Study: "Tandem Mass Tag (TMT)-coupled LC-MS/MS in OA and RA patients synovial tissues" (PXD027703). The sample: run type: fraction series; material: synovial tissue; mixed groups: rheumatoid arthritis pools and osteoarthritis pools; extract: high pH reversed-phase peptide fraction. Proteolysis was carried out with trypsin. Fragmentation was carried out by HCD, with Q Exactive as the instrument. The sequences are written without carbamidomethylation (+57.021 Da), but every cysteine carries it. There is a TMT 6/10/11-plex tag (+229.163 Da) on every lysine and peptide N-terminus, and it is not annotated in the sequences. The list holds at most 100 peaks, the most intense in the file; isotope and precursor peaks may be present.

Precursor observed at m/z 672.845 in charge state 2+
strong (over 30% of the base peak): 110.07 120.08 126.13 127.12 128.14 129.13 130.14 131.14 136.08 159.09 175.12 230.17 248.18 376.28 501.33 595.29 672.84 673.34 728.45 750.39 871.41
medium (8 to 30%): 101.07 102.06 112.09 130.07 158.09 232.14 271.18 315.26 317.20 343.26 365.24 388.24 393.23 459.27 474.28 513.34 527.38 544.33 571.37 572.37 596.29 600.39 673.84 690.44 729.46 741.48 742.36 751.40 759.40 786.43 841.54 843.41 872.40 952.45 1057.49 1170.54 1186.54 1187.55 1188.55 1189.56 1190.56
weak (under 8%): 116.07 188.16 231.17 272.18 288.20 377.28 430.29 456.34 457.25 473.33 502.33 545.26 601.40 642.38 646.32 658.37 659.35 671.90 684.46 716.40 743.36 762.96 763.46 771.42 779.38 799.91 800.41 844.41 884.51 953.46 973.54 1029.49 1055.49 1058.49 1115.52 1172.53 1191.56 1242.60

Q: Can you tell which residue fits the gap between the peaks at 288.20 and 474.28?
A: Between the peaks lies a gap of 186.08, matching tryptophan (W), for which the residue mass is 186.08.

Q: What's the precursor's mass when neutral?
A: Result 1343.675 Da; calc: (m/z − 1.00728) × 2.

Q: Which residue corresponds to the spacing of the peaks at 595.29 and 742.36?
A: A difference of 147.07 is observed; it matches phenylalanine (F), residue mass 147.07.

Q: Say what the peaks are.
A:
ion	m/z
y1 +R	175.12
y2 +L	288.20
y3 +W	474.28
y5 +FE	750.39
y7 +SD	952.45
b1 +Y	393.23
b3 +SD	595.29
b4 +F	742.36
b5 +E	871.41
b6 +W	1057.49
y1-NH3	158.09
y2-NH3	271.18
y3-NH3	457.25
a1	365.24
a5	843.41
a6	1029.49
prec++	672.84
imm. E	102.06
imm. R-NH3	112.09
imm. F	120.08
imm. Y	136.08
imm. W	159.09
whole tag	230.17
reporter	126.13
reporter	127.12
reporter	128.14
reporter	129.13
reporter	130.14
reporter	131.14
whole tag isotope	231.17
b3 isotope	596.29
prec++ isotope	673.34
b4 isotope	743.36
y5 isotope	751.40
a5 isotope	844.41
b5 isotope	872.40
y7 isotope	953.46
b6 isotope	1058.49

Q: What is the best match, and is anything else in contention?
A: YSDFEWLR
Match confidence: secure, 99%

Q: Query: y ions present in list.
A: y1, y2, y3, y5 and y7.

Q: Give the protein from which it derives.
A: Sorting nexin-3 (SNX3, O60493), residues 71 to 78.